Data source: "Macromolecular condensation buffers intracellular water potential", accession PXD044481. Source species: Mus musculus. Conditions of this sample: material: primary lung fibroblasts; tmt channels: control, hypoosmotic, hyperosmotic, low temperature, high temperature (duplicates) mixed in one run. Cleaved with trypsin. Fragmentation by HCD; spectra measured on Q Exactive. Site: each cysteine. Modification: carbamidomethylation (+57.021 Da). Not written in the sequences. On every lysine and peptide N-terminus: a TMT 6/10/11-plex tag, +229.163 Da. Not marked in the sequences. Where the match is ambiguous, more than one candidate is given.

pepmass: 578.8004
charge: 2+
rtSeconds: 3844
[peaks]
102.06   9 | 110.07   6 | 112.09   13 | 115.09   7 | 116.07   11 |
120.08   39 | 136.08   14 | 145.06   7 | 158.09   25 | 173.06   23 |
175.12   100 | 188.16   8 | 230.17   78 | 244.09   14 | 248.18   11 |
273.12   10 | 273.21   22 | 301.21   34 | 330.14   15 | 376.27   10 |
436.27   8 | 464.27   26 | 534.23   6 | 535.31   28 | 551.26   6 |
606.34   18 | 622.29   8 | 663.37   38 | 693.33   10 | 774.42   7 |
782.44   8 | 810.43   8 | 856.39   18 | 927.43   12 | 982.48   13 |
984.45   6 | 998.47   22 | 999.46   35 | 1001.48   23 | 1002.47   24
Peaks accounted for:
m/z 112.09: imm(R-NH3)
m/z 120.08: imm(F)
m/z 136.08: imm(Y)
m/z 145.06: internal GD-CO
m/z 158.09: y1-NH3
m/z 173.06: internal GD
m/z 175.12: y1
m/z 230.17: tag ion
m/z 273.12: y2-NH3
m/z 273.21: a1
m/z 301.21: b1
m/z 330.14: y3-NH3
m/z 436.27: a2
m/z 464.27: b2
m/z 534.23: y5-NH3
m/z 535.31: b3
m/z 551.26: y5
m/z 606.34: b4
m/z 622.29: y6
m/z 663.37: b5
m/z 693.33: y7
m/z 782.44: a6
m/z 810.43: b6
m/z 856.39: y8
m/z 982.48: b8
Ranked matches:
#1 AYAAGFGDR | 0.99
Molecular formula: C49[13C]4H78N13[15N]O15
Theoretical neutral mass: 1155.5876 Da
Matched intensity: 74%
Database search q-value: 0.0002
Organism: Mus musculus
Residues the ladder does not order: G7-D8